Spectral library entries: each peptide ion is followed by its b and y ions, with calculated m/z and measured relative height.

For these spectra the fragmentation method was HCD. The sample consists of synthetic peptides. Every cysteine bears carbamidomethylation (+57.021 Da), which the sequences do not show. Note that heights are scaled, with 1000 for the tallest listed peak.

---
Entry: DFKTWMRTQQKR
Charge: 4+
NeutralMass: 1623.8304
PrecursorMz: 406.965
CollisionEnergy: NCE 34
Mz: [175.119, 263.103, 303.214, 316.512, 330.693, 378.538, 391.198, 408.744, 412.221, 431.272, 454.919, 474.264, 492.245, 503.942, 567.303, 617.827, 660.379, 681.875]
rel: [831, 31, 111, 10, 16, 48, 19, 151, 180, 66, 303, 914, 32, 17, 776, 1000, 40, 74]
label: ["y1", "b2", "y2", "y7+++", "y5++", "y8+++", "b3", "y6++", "y9+++", "y3", "y10+++", "y7++", "b4", "y11+++", "y8++", "y9++", "y5", "y10++"]

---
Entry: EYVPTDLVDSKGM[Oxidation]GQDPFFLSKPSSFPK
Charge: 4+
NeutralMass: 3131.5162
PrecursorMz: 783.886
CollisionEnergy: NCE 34
Mz: [147.113, 244.166, 293.113, 391.234, 439.243, 478.266, 495.785, 565.298, 569.319, 642.853, 662.351, 691.379, 739.361, 748.893, 772.384, 790.446, 841.433, 848.421, 877.478, 914.455, 914.770, 943.461, 990.562, 1108.538, 1137.630, 1284.699, 1381.751]
rel: [130, 606, 1000, 58, 21, 32, 51, 37, 59, 29, 525, 270, 30, 30, 27, 97, 29, 40, 303, 62, 60, 23, 161, 36, 150, 30, 106]
label: ["y1", "y2", "b2", "y3", "y8++", "y4", "y9++", "y5", "y10++", "y11++", "y6", "y12++", "y20+++", "y13++", "y21+++", "y7", "y15++", "y23+++", "y8", "y25+++", "b25+++", "y17++", "y9", "y20++", "y10", "y11", "y12"]

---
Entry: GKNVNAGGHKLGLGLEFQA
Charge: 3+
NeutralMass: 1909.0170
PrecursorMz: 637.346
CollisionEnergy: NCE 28
Mz: [186.124, 218.114, 300.167, 365.182, 399.235, 418.212, 482.260, 513.278, 538.802, 567.312, 584.315, 623.854, 652.365, 698.358, 699.380, 708.907, 756.402, 773.428, 805.936, 835.417, 846.963, 862.958, 910.992, 947.520]
rel: [226, 222, 48, 101, 64, 15, 24, 31, 31, 36, 46, 95, 84, 21, 21, 265, 66, 1000, 27, 57, 530, 103, 55, 24]
label: ["b2", "y2", "b3", "y3", "b4", "b9++", "b10++", "b5", "b11++", "b12++", "b6", "b13++", "b14++", "b8", "y14++", "b15++", "y15++", "b16++", "y16++", "b9", "b17++", "y17++", "b18++", "y9"]

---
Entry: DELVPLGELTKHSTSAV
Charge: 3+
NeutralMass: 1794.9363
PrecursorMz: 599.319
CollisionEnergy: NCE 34
Mz: [118.086, 189.123, 245.077, 276.155, 358.161, 377.203, 457.229, 464.235, 472.264, 536.785, 565.296, 598.332, 601.294, 621.838, 670.364, 719.899, 729.389, 776.441, 830.437, 943.521, 1072.563, 1129.585, 1242.669, 1339.722]
rel: [45, 36, 1000, 16, 422, 9, 29, 7, 10, 7, 75, 21, 63, 61, 597, 94, 28, 16, 41, 30, 12, 73, 16, 4]
label: ["y1", "y2", "b2", "y3", "b3", "y4", "b4", "y5", "y9++", "y10++", "y11++", "b11++", "y6", "y12++", "y13++", "y14++", "y7", "y15++", "y8", "y9", "y10", "y11", "y12", "y13"]